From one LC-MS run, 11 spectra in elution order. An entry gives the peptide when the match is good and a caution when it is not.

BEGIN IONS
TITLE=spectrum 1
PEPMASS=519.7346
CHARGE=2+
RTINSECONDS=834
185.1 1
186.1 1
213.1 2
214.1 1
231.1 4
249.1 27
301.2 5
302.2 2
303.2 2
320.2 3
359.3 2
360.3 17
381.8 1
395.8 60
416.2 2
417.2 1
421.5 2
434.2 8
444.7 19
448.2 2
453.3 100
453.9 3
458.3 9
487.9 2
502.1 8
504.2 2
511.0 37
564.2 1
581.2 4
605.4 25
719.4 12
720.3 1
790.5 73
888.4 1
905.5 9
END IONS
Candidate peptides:
1) (tmt)-EVM(ox)NADD [very strong, 99%]
Marked peaks: 231.1 -> y2-H2O+, 249.1 -> y2+, 320.2 -> y3+, 359.3 -> b1+, 416.2 -> y4-H2O+, 434.2 -> y4+, 458.3 -> b2+, 511.0 -> p-H2O++, 581.2 -> y5+, 605.4 -> b3+, 719.4 -> b4+, 720.3 -> b4+ 13C, 790.5 -> b5+, 905.5 -> b6+

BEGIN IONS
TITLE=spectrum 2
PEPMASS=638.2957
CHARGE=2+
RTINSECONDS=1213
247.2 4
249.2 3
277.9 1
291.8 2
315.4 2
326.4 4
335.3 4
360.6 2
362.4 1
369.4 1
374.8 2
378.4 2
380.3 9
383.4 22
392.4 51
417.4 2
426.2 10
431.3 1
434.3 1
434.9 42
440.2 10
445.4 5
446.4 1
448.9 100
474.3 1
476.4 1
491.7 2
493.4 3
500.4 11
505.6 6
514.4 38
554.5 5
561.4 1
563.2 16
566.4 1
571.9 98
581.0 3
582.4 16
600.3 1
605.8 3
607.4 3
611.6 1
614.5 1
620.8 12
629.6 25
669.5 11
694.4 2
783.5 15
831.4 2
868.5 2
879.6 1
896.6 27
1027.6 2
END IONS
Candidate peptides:
1) (tmt)-TNHSNIMDD [very strong, 99%]
Marked peaks: 249.2 -> y2+, 335.3 -> b4++, 380.3 -> y3+, 383.4 -> b5-H2O++, 392.4 -> b5++, 445.4 -> b2+, 446.4 -> b2+ 13C, 448.9 -> b6++, 493.4 -> y4+, 514.4 -> b7++, 554.5 -> a3+, 571.9 -> b8++, 582.4 -> b3+, 607.4 -> y5+, 629.6 -> p-H2O++, 669.5 -> b4+, 694.4 -> y6+, 783.5 -> b5+, 896.6 -> b6+, 1027.6 -> b7+

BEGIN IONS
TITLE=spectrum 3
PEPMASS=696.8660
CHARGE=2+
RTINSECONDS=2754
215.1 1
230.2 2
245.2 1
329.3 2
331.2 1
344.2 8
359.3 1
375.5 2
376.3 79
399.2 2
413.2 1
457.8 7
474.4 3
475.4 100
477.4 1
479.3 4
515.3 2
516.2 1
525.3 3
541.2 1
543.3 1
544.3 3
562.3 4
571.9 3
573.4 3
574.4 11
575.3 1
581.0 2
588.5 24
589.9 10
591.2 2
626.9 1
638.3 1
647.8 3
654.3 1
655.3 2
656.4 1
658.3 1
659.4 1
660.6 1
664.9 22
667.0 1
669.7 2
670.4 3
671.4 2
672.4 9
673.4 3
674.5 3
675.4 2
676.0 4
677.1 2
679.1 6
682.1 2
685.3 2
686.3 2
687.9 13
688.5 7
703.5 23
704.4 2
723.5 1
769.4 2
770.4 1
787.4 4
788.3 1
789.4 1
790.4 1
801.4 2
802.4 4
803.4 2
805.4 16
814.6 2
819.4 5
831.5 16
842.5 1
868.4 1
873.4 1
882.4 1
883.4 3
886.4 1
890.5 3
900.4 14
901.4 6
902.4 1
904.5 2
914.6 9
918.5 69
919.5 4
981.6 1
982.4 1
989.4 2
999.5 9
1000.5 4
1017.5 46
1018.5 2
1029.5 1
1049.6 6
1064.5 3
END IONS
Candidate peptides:
1) VDEMSQDIVK(tmt) [very strong, 99%]
Marked peaks: 344.2 -> b3+, 376.3 -> y1+, 475.4 -> y2+, 525.3 -> y7++, 544.3 -> b5-H2O+, 562.3 -> b5+, 588.5 -> y3+, 589.9 -> y8++, 672.4 -> b6-H2O+, 687.9 -> p-H2O++, 703.5 -> y4+, 704.4 -> y4+ 13C, 787.4 -> b7-H2O+, 805.4 -> b7+, 814.6 -> y5-NH3+, 831.5 -> y5+, 890.5 -> a8+, 900.4 -> b8-H2O+, 918.5 -> y6+, 919.5 -> y6+ 13C, 999.5 -> b9-H2O+, 1017.5 -> b9+, 1018.5 -> b9+ 13C, 1049.6 -> y7+

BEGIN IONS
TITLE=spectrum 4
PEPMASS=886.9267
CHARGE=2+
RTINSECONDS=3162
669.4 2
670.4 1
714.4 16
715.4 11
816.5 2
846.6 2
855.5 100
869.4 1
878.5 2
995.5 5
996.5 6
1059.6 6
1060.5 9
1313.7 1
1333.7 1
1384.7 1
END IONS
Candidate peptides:
1) (tmt)-FYEQM(ox)N(deam)GPVAGASR [weak, 50%]
Marked peaks: 669.4 -> b3+, 714.4 -> y8+, 1059.6 -> b6+

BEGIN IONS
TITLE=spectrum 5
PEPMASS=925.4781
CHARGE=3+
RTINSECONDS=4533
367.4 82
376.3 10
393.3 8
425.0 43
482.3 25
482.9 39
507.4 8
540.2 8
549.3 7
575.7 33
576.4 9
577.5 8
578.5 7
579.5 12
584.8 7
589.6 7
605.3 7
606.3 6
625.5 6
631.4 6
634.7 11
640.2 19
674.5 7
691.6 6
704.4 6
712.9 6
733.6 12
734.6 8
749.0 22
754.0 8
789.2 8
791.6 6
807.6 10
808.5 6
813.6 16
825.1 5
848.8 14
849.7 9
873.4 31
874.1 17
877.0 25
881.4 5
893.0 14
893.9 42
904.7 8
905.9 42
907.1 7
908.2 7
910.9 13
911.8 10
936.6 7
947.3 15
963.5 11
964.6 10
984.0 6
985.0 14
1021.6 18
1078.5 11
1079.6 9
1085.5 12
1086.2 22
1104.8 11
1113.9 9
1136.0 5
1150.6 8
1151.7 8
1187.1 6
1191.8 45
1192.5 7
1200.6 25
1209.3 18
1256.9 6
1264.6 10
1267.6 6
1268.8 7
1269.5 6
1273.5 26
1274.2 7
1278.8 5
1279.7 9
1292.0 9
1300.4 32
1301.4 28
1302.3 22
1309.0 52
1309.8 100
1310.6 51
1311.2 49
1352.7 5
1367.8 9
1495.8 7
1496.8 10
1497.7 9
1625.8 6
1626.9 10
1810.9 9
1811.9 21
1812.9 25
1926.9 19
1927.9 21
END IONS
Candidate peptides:
1) (tmt)-YREEEMTVVEEADDDK(tmt)K(tmt) via the M+1 peak [very strong, 99%]
Marked peaks: 367.4 -> y2++, 376.3 -> y1+, 393.3 -> b1+, 425.0 -> y3++, 482.3 -> y4++, 540.2 -> y5++, 549.3 -> b2+, 575.7 -> y6++, 584.8 -> b7++, 625.5 -> b8-H2O++, 634.7 -> b8++, 640.2 -> y7++, 704.4 -> y8++, 733.6 -> y2+, 754.0 -> y9++, 807.6 -> b4+, 808.5 -> b4+ 13C, 848.8 -> b12++ or y3+, 905.9 -> b13++, 936.6 -> b5+, 963.5 -> y4+ or b14++, 984.0 -> y13++, 1078.5 -> y5+, 1150.6 -> b7-H2O+, 1267.6 -> b8+, 1278.8 -> y7+, 1495.8 -> b10+, 1810.9 -> b13+

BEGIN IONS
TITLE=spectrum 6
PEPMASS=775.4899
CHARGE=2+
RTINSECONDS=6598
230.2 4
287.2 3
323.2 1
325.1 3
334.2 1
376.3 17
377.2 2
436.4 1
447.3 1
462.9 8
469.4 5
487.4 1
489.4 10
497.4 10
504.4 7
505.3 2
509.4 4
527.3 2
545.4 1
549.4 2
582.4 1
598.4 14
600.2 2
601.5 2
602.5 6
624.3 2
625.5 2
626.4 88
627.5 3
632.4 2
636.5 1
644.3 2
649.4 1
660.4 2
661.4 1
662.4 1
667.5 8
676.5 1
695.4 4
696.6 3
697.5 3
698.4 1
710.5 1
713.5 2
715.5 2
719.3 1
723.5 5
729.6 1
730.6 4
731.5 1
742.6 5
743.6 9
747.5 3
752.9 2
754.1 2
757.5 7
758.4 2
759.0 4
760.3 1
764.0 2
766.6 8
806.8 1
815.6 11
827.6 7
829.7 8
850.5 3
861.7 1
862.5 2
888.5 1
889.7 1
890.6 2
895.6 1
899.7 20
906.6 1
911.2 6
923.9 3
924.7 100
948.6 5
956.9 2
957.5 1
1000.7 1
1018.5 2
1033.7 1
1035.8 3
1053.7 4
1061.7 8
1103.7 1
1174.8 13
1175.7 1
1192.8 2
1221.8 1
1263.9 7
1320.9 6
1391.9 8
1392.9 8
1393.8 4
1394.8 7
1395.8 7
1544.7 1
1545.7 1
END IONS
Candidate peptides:
1) (tmt)-GPLEPPQIIK(tmt) [very strong, 99%]
Marked peaks: 287.2 -> b1+, 376.3 -> y1+, 377.2 -> y1+ 13C, 462.9 -> y6++, 469.4 -> a3+, 489.4 -> y2+, 497.4 -> b3+, 598.4 -> a4+, 602.5 -> y3+, 626.4 -> b4+, 627.5 -> b4+ 13C, 632.4 -> y9++, 713.5 -> y4-NH3+, 723.5 -> b5+, 730.6 -> y4+, 731.5 -> y4+ 13C, 766.6 -> p-H2O++, 827.6 -> y5+, 924.7 -> y6+, 948.6 -> b7+, 1035.8 -> y7-H2O+, 1053.7 -> y7+, 1061.7 -> b8+, 1174.8 -> b9+, 1175.7 -> b9+ 13C, 1263.9 -> y9+

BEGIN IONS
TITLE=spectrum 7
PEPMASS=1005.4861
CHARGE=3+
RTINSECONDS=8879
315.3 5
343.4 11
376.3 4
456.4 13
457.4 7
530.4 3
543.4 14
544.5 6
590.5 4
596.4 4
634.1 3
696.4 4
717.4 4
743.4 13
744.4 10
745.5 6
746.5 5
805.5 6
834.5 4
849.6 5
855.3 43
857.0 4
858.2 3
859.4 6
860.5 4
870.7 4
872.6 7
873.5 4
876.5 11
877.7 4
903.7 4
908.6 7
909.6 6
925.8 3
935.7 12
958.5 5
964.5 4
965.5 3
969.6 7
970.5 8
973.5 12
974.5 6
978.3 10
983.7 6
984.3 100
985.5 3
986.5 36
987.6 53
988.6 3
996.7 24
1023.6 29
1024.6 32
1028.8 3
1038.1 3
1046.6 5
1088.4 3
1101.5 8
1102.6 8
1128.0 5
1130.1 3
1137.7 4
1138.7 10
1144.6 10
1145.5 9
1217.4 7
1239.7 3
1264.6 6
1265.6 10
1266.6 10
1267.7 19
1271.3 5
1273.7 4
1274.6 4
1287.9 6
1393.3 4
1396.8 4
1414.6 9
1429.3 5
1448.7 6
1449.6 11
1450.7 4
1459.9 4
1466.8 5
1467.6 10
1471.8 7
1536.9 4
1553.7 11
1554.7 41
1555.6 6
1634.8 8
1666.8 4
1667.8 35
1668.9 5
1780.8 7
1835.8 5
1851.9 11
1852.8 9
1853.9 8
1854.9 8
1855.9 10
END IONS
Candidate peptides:
1) (tmt)-C(cam)SSLQAPIM(ox)LLSGHEGEVYC(cam)C(cam)K(tmt) via the M+1 peak [moderate, 70%]
2) (tmt)-C(cam)SSLQ(deam)APIM(ox)LLSGHEGEVYC(cam)C(cam)K(tmt) [very weak, 10%]
Deamidation and a 13C precursor both add about 1 Da.
Marked peaks (first sequence): 376.3 -> y1+, 696.4 -> y3+, 805.5 -> b5+, 834.5 -> y12++, 876.5 -> b6+, 877.7 -> b6+ 13C, 935.7 -> b15++, 958.5 -> y5+, 973.5 -> b7+, 974.5 -> b7+ 13C, 1144.6 -> y7+, 1145.5 -> y7+ 13C, 1239.7 -> b20++, 1273.7 -> y8+, 1449.6 -> y10-H2O+, 1459.9 -> b11+, 1467.6 -> y10+, 1554.7 -> y11+, 1555.6 -> y11+ 13C, 1667.8 -> y12+, 1668.9 -> y12+ 13C, 1780.8 -> y13+, 1851.9 -> b15-H2O+, 1852.8 -> b15-H2O+ 13C

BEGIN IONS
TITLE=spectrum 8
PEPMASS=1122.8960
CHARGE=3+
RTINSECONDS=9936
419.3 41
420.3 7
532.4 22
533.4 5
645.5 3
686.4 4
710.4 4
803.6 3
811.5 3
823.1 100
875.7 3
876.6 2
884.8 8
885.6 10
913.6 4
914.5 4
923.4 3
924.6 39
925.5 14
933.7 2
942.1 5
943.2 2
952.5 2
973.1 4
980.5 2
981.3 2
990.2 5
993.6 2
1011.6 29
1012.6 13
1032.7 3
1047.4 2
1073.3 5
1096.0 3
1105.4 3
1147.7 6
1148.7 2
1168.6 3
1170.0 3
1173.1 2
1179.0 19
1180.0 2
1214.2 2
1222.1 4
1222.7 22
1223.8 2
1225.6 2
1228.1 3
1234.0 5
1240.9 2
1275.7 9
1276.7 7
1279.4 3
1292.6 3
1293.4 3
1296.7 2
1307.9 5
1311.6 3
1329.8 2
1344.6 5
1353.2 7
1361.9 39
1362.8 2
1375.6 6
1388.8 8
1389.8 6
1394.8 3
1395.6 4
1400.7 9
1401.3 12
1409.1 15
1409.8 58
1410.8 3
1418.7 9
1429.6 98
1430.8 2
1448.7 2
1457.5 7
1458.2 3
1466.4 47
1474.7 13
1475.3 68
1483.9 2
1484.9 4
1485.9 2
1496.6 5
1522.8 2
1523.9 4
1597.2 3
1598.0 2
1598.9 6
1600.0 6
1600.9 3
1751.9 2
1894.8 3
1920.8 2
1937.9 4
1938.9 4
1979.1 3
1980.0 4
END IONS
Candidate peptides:
1) (tmt)-PGPTQTLSPNGENNNDIIQDNN(deam)GTIIPFR [weak, 60%]
2) (tmt)-PGPTQTLSPNGENNNDIIQDN(deam)NGTIIPFR [very weak, 30%]
The peaks do not settle the modification site.
Marked peaks (first sequence): 419.3 -> y3+, 420.3 -> y3+ 13C, 532.4 -> y4+, 533.4 -> y4+ 13C, 645.5 -> y5+, 710.4 -> b5+, 803.6 -> y7+, 811.5 -> b6+, 924.6 -> b7+, 925.5 -> b7+ 13C, 933.7 -> b16++, 990.2 -> b17++, 993.6 -> b8-H2O+, 1011.6 -> b8+, 1012.6 -> b8+ 13C, 1032.7 -> y9+, 1147.7 -> y10+, 1148.7 -> y10+ 13C, 1179.0 -> y21++, 1222.1 -> y22++, 1222.7 -> b10+, 1223.8 -> b10+ 13C, 1275.7 -> y11+, 1276.7 -> y11+ 13C, 1361.9 -> b24++, 1388.8 -> y12+, 1389.8 -> y12+ 13C, 1474.7 -> b26++, 1484.9 -> y13-NH3+, 1485.9 -> y13-NH3+ 13C, 1522.8 -> b13+, 1979.1 -> b17+, 1980.0 -> b17+ 13C

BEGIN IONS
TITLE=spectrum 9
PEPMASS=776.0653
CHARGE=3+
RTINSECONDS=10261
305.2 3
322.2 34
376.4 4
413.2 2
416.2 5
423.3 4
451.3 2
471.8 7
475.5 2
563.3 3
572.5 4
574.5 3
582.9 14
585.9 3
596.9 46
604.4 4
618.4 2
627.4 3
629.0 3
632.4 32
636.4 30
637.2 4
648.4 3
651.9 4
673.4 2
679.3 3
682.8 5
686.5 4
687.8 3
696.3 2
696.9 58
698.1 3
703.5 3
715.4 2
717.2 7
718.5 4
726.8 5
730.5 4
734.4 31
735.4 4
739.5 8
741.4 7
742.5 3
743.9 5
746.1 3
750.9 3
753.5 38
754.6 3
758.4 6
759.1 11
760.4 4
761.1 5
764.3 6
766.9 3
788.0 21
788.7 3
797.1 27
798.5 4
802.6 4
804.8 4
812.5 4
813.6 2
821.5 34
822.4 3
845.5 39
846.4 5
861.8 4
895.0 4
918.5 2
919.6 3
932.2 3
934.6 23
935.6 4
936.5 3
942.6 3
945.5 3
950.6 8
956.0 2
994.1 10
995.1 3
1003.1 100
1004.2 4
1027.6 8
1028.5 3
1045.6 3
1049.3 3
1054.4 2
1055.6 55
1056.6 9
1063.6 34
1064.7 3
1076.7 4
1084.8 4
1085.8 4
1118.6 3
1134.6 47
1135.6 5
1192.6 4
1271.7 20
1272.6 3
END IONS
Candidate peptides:
1) (tmt)-WFN(-nh3)GQPIHAELSPVTDFR [moderate, 70%]
Marked peaks: 322.2 -> y2+, 416.2 -> b1+, 563.3 -> b2+, 596.9 -> b8++, 632.4 -> a3+ or b9++, 636.4 -> y11++, 696.9 -> b10++, 734.4 -> y6+, 735.4 -> y6+ 13C, 741.4 -> y13++, 753.5 -> b11++, 788.0 -> b12-H2O++, 797.1 -> b12++, 821.5 -> y7+, 822.4 -> y7+ 13C, 845.5 -> b13++ or b5+, 895.0 -> b14++, 934.6 -> y8+, 935.6 -> y8+ 13C, 994.1 -> b16-H2O++, 1003.1 -> b16++, 1055.6 -> b7+, 1056.6 -> b7+ 13C, 1063.6 -> y9+, 1064.7 -> y9+ 13C, 1134.6 -> y10+, 1135.6 -> y10+ 13C, 1192.6 -> b8+, 1271.7 -> y11+, 1272.6 -> y11+ 13C

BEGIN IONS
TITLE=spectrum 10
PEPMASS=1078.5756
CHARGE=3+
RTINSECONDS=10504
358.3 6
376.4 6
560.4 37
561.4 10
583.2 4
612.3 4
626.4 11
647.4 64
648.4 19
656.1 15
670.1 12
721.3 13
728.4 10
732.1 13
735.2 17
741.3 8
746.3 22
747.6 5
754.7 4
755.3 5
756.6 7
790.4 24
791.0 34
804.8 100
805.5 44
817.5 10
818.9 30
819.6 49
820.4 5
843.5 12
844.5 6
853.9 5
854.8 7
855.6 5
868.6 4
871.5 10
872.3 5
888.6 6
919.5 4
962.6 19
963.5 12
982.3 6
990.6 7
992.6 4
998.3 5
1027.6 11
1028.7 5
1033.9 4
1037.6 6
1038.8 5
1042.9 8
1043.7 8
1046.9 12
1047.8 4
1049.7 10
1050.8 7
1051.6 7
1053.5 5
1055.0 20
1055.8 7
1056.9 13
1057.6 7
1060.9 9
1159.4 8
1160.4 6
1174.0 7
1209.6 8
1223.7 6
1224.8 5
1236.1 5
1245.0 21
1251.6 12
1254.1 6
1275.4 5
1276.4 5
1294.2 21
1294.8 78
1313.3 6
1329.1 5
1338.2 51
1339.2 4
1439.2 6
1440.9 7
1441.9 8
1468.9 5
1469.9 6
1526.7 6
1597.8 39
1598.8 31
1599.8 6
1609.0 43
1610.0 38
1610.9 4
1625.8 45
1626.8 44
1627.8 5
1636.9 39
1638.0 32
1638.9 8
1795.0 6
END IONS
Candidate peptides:
1) (tmt)-QPSWDPSPVSS(fo)TVPAPSPLSAAAVSPSK(tmt) [very weak, 35%]
2) (tmt)-QPSWDPSPVSST(fo)VPAPSPLSAAAVSPSK(tmt) [very weak, 20%]
3) (tmt)-QPSWDPSPVSSTVPAPS(fo)PLSAAAVSPSK(tmt) [very weak, 20%]
The peaks do not settle the modification site.
Marked peaks (first sequence): 376.4 -> y1+, 560.4 -> y3+, 561.4 -> y3+ 13C, 647.4 -> y4+, 648.4 -> y4+ 13C, 656.1 -> b10++, 721.3 -> y13++, 728.4 -> b4+, 756.6 -> y14++, 804.8 -> y15++, 817.5 -> y6+, 843.5 -> b5+, 844.5 -> b5+ 13C, 871.5 -> y7-NH3+, 888.6 -> y7+, 962.6 -> y18++, 1027.6 -> b7+, 1223.7 -> b9+, 1224.8 -> b9+ 13C, 1294.2 -> b24++, 1338.2 -> b25++, 1440.9 -> y13+, 1441.9 -> y13+ 13C, 1526.7 -> b12+, 1597.8 -> a13+, 1609.0 -> y15+, 1610.0 -> y15+ 13C, 1625.8 -> b13+, 1626.8 -> b13+ 13C

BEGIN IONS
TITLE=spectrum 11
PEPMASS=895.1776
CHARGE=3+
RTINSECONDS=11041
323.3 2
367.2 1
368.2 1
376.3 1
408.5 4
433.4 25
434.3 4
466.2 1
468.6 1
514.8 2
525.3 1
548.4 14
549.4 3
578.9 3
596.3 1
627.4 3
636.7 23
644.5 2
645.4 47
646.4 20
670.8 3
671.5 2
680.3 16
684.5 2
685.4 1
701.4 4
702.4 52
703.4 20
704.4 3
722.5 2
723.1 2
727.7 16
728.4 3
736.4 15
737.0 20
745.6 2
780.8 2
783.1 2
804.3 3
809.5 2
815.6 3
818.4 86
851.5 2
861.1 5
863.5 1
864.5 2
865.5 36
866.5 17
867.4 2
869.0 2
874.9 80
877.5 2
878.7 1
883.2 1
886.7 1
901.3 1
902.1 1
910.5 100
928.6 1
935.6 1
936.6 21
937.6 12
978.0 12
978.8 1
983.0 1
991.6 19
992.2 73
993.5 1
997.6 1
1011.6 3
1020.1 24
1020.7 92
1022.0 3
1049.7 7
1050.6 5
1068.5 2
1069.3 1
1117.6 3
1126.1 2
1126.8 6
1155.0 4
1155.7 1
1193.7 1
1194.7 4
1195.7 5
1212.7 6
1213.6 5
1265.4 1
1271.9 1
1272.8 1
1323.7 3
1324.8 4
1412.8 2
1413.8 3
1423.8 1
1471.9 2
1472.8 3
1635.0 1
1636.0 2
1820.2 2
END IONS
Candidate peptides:
1) (tmt)-K(tmt)LDIVEDSIYIAYGPN(deam)GK(tmt) [very strong, 98%]
Marked peaks: 323.3 -> y4++, 408.5 -> b3++, 433.4 -> y2+, 434.3 -> y2+ 13C, 548.4 -> y3+, 549.4 -> y3+ 13C, 578.9 -> b6++, 627.4 -> y4-H2O+, 636.7 -> b7++, 645.4 -> y4+, 646.4 -> y4+ 13C, 680.3 -> b8++, 684.5 -> y5-H2O+, 702.4 -> y5+, 703.4 -> y5+ 13C, 727.7 -> b9-H2O++, 736.4 -> b9++, 815.6 -> b3+, 818.4 -> b10++, 865.5 -> y6+, 866.5 -> y6+ 13C, 874.9 -> b11++, 910.5 -> b12++, 936.6 -> y7+, 937.6 -> y7+ 13C, 991.6 -> b13++, 1020.1 -> b14++, 1049.7 -> y8+, 1050.6 -> y8+ 13C, 1195.7 -> y9-NH3+, 1212.7 -> y9+, 1213.6 -> y9+ 13C, 1412.8 -> y11+, 1471.9 -> b9+, 1635.0 -> b10+, 1636.0 -> b10+ 13C

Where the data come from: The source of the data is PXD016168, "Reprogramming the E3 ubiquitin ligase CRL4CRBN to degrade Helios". This one is from Homo sapiens. Urea lysis, reduction/alkylation, methanol/chloroform precipitation, LysC/trypsin digestion, TMT 11-plex labelling, high-pH reversed-phase fractionation into 24 pooled fractions; nanoLC 190 min gradient on Orbitrap Fusion Lumos. Sample conditions: run type: fraction series; strain: Jurkat; material: cells; health: T-cell acute lymphoblastic leukemia cell line; time: 4 hours; tmt channels: vehicle (DMSO) x3, ALV1 1 µM, ALV2 1 µM; fraction: 23. The protease here was trypsin. Peptides were fragmented with CID and the spectra were recorded on Orbitrap Fusion Lumos. MS2 resolution: low (0.5 m/z tolerance).